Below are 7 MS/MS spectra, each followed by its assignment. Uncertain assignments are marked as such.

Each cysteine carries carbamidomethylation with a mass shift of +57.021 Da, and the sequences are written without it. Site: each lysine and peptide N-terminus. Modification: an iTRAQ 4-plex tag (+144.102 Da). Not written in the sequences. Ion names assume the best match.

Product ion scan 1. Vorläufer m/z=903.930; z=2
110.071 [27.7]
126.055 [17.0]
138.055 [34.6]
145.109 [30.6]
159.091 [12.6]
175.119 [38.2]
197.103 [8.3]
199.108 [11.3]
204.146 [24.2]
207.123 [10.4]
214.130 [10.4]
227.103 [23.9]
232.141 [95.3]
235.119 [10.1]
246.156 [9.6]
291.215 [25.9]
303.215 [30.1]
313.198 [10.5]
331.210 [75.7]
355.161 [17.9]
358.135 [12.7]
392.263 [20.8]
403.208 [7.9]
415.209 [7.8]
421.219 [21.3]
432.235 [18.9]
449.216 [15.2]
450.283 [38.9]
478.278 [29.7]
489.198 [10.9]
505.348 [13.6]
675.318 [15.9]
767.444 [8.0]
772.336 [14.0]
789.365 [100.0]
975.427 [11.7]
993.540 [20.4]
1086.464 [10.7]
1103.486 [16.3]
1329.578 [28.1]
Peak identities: 175.119 (y(1)) | 246.156 (y(2)) | 432.235 (y(3)) | 675.318 (y(5)) | 789.365 (y(6)) | 975.427 (y(8)) | 1103.486 (y(9)) | 1329.578 (y(11)) | 232.141 (b(1)) | 331.210 (b(2)) | 478.278 (b(3)) | 415.209 (y(3)-NH3) | 772.336 (y(6)-NH3) | 1086.464 (y(9)-NH3) | 313.198 (b(2)-H2O) | 204.146 (a(1)) | 303.215 (a(2)) | 450.283 (a(3)) | 199.108 (int PE-CO) | 227.103 (int PE) | 355.161 (int PEQ) | 358.135 (int NNE) | 159.091 (immonium W) | 145.109 (whole tag)
Best hit: SVFPEQAN[+0.9840]NNEWAR
Match probability: 0.98
Modifications: deamidation on N8; Molecular formula: C76[13C]3H115N22[15N]O26; Explained intensity: 72%; Source protein: 26S proteasome non-ATPase regulatory subunit 3 (Psmd3, P14685)

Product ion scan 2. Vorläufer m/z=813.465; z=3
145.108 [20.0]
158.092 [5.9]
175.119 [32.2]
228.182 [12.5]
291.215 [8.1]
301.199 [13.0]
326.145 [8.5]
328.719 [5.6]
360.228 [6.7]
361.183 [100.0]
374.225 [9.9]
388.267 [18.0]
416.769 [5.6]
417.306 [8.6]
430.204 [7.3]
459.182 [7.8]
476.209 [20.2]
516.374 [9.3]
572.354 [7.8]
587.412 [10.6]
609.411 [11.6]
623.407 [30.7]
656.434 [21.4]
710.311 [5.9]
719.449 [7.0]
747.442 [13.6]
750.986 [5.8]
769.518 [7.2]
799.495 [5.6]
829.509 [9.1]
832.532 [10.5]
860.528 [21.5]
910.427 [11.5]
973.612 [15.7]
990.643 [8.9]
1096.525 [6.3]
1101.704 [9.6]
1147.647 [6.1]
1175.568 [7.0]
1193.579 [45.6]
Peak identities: 175.119 (y(1)) | 361.183 (y(3)) | 476.209 (y(4)) | 710.311 (y(6)) | 910.427 (y(8)) | 1096.525 (y(10)) | 1193.579 (y(11)) | 417.306 (b(1)) | 516.374 (b(2)) | 587.412 (b(3)) | 747.442 (b(4)) | 374.225 (b(4)++) | 860.528 (b(5)) | 973.612 (b(6)) | 623.407 (b(7)++) | 158.092 (y(1)-NH3) | 459.182 (y(4)-NH3) | 1175.568 (y(11)-H2O) | 799.495 (b(11)-H2O++) | 719.449 (a(4)) | 832.532 (a(5)) | 145.108 (whole tag)
Best hit: KVACLIKPSVSISFN[+0.9840]GER
Match probability: 0.99
Modifications: deamidation on N15; Molecular formula: C100[13C]9H184N27[15N]3O30S; Explained intensity: 70%

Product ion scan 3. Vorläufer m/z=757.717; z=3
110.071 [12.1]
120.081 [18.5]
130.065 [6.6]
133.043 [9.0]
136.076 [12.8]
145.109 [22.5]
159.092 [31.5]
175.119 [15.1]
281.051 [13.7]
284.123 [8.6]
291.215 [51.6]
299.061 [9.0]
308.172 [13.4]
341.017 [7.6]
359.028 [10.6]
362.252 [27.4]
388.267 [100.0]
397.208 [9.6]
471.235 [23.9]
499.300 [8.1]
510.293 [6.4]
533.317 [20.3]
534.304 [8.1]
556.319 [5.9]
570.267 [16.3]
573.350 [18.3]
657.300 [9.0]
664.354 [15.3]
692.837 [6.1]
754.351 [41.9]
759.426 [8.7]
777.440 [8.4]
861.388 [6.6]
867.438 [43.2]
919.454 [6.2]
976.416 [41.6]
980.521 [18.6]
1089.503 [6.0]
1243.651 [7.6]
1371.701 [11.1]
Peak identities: 291.215 (y(1)) | 388.267 (y(2)) | 573.350 (y(4)) | 759.426 (y(5)) | 919.454 (y(6)) | 308.172 (b(1)) | 471.235 (b(2)) | 754.351 (b(5)) | 867.438 (b(6)) | 980.521 (b(7)) | 499.300 (y(3)-NH3) | 556.319 (y(4)-NH3) | 284.123 (int PGE) | 397.208 (int PGEL) | 510.293 (int PGELL) | 133.043 (immonium C(cam)) | 136.076 (immonium Y) | 159.092 (immonium W) | 145.109 (whole tag)
Best hit: YYPGELLLEECWGQPK picked at isotope +1
Match probability: 0.99
Modifications: only the fixed ones; Molecular formula: C100[13C]6H156N22[15N]2O29S; Explained intensity: 61%; Source protein: Protein WFDC11 (Wfdc11, A2A5H7)

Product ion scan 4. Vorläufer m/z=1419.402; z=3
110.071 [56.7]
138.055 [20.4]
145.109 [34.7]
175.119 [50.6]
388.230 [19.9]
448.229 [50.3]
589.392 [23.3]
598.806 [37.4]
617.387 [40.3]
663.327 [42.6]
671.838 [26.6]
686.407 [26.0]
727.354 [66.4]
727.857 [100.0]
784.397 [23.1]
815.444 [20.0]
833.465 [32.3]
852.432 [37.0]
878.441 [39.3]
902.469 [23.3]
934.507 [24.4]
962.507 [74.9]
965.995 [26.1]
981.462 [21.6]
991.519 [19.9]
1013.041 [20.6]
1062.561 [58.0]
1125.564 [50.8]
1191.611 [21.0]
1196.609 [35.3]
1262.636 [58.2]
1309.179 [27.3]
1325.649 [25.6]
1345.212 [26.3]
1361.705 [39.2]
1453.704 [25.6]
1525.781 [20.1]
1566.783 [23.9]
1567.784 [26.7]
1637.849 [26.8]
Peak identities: 175.119 (y(1)) | 448.229 (y(3)) | 878.441 (y(7)) | 991.519 (y(8)) | 1062.561 (y(9)) | 1191.611 (y(10)) | 1262.636 (y(11)) | 1361.705 (y(12)) | 1637.849 (y(14)) | 1013.041 (y(16)++) | 617.387 (b(3)) | 833.465 (b(5)) | 962.507 (b(6)) | 1125.564 (b(7)) | 1196.609 (b(8)) | 598.806 (b(8)++) | 1325.649 (b(9)) | 663.327 (b(9)++) | 1453.704 (b(10)) | 727.354 (b(10)++) | 1566.783 (b(11)) | 852.432 (b(12)++) | 965.995 (b(14)++) | 1309.179 (b(19)++) | 686.407 (b(4)-H2O) | 815.444 (b(5)-H2O) | 589.392 (a(3)) | 934.507 (a(6)) | 388.230 (int DK) | 110.071 (immonium H) | 145.109 (whole tag) | 727.857 (b(10)++ 13C) | 1567.784 (b(11) 13C)
Best hit: AEKSEEYAEQLHVQLADKDLYVAEALSTLESWR picked at isotope +2
Match probability: 0.99
Modifications: only the fixed ones; Molecular formula: C181[13C]9H297N46[15N]3O61; Explained intensity: 89%; Source protein: Outer dense fiber protein 2 (Odf2, A3KGV1)

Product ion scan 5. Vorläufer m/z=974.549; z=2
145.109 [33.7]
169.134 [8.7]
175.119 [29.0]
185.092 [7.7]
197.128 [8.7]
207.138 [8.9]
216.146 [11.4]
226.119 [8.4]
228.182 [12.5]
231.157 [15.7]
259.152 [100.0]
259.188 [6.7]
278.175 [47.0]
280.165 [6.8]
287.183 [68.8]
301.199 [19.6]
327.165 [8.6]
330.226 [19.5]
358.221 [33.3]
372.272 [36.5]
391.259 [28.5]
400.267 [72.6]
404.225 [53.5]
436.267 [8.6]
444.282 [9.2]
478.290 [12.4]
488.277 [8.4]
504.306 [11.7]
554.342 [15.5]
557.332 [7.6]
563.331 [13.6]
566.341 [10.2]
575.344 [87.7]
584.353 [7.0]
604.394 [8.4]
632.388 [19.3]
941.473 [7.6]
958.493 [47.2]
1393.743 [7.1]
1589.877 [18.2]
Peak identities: 175.119 (y(1)) | 404.225 (y(3)) | 958.493 (y(8)) | 1393.743 (y(10)) | 1589.877 (y(12)) | 259.152 (b(1)) | 358.221 (b(2)) | 554.342 (b(4)) | 941.473 (y(8)-NH3) | 231.157 (a(1)) | 330.226 (a(2)) | 327.165 (int PQT) | 632.388 (int PVYK) | 145.109 (whole tag)
Best hit: NVPVYKPQTLDTQR picked at isotope +1
Match probability: 0.85
Modifications: only the fixed ones; Molecular formula: C81[13C]6H143N23[15N]2O25; Explained intensity: 43%; Source protein: Choline dehydrogenase, mitochondrial (Chdh, Q8BJ64)

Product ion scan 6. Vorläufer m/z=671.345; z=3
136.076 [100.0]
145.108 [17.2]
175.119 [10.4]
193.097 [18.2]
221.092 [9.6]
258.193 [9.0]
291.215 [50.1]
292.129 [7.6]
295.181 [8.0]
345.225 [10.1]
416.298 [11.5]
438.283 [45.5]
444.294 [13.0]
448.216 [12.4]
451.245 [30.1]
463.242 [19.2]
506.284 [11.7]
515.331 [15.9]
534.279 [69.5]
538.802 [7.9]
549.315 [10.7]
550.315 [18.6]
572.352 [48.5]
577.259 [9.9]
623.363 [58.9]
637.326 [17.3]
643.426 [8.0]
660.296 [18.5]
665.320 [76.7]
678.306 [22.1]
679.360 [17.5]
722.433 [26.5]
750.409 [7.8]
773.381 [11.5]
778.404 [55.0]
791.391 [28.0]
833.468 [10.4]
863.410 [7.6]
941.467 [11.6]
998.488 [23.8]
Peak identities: 291.215 (y(1)) | 438.283 (y(2)) | 623.363 (y(4)) | 722.433 (y(5)) | 463.242 (b(3)) | 534.279 (b(4)) | 665.320 (b(5)) | 778.404 (b(6)) | 941.467 (b(7)) | 998.488 (b(8)) | 549.315 (y(3)-NH3) | 506.284 (a(4)) | 637.326 (a(5)) | 750.409 (a(6)) | 193.097 (int YG-CO) | 221.092 (int YG) | 136.076 (immonium Y) | 145.108 (whole tag)
Best hit: FGNAMLYGYQ[+0.9840]VGQFK
Match probability: 0.50
Competing matches: FGNAMLYGYQVGQFK picked at isotope +1 (0.40)
Source protein: Serine beta-lactamase-like protein LACTB, mitochondrial (Lactb, Q9EP89)

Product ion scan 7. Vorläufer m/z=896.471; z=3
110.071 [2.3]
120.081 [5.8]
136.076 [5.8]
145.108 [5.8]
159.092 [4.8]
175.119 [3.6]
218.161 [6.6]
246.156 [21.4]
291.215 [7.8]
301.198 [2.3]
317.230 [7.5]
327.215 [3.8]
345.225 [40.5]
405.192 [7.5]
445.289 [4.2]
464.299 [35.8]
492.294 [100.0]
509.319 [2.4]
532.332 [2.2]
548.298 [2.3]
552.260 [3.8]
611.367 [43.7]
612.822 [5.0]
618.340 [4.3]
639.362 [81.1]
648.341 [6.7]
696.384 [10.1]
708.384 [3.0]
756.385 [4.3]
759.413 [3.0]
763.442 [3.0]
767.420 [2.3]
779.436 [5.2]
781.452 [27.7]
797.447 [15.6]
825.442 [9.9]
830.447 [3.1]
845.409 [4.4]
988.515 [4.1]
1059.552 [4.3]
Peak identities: 175.119 (y(1)) | 759.413 (y(7)) | 830.447 (y(8)) | 988.515 (y(10)) | 1059.552 (y(11)) | 532.332 (b(2)) | 548.298 (b(7)++) | 612.822 (b(8)++) | 648.341 (b(9)++) | 756.385 (b(11)-H2O++) | 120.081 (immonium F) | 145.108 (whole tag)
Best hit: KN[+0.9840]FESLSEAFSVASAAAALSQNR
Match probability: 0.90
Modifications: deamidation on N2; Molecular formula: C111[13C]6H187N31[15N]2O39; Explained intensity: 10%; Source protein: Dolichyl-diphosphooligosaccharide--protein glycosyltransferase subunit 2 (Rpn2, Q9DBG6)

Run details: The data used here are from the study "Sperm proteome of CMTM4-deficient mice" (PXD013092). Source species: Mus musculus. Sample details: material: sperm; itraq mix: Cmtm4 knockout and wild type. Proteins were proteolysed with trypsin. Acquired on Q Exactive.